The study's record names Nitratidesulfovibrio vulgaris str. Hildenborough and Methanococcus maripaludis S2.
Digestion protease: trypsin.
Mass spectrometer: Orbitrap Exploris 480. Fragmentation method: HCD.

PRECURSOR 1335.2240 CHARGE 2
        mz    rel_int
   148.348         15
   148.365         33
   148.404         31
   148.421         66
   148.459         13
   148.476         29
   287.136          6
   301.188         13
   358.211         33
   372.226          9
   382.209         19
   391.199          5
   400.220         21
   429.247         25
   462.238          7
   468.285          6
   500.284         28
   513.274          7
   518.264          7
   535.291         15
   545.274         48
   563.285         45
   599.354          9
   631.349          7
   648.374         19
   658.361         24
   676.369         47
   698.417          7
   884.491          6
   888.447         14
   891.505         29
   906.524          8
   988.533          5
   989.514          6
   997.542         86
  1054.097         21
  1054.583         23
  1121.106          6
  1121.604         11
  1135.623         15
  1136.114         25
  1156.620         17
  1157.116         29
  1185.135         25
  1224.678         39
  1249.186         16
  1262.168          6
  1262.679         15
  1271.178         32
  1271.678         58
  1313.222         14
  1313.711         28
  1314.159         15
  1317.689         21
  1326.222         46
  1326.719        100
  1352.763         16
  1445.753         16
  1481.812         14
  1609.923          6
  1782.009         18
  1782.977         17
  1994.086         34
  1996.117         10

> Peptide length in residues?
It has 27 residues.

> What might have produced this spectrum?
TAGGLYIPDTAKEKPSRGEVVAAGPGK, high

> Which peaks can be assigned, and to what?
287.14 b4
301.19 y3
358.21 y4
372.23 a5
382.21 b5-H2O
391.20 internal GGLY
400.22 b5
429.25 y5
500.28 y6
535.29 a6
545.27 b6-H2O
563.29 b6
599.35 y7
648.37 a7
658.36 b7-H2O
676.37 b7
698.42 y8
884.49 y10
888.45 b9
891.51 y18++
988.53 y20-H2O++
989.51 b10
997.54 y20++
1054.10 y21++
1121.11 b22++
1121.60 b22++ isotope
1135.62 y22++
1156.62 b23++
1157.12 b23++ isotope
1185.14 b24++
1224.68 y13
1249.19 y25++
1262.17 b26++
1262.68 b26++ isotope
1317.69 b13
1326.22 precursor-H2O++
1326.72 precursor-NH3++
1352.76 y14
1445.75 b14
1481.81 y15
1609.92 y16
1782.01 y18
1994.09 y20

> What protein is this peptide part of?
Co-chaperonin GroES (groES, Q72AL5, Nitratidesulfovibrio vulgaris), residues 21 to 47.

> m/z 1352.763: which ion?
Ion y14 is the peak at m/z 1352.763: the last 14 residues (KPSRGEVVAAGPGK), charge 1+.

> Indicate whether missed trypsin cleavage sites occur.
It contains 2, located after K12 and R17.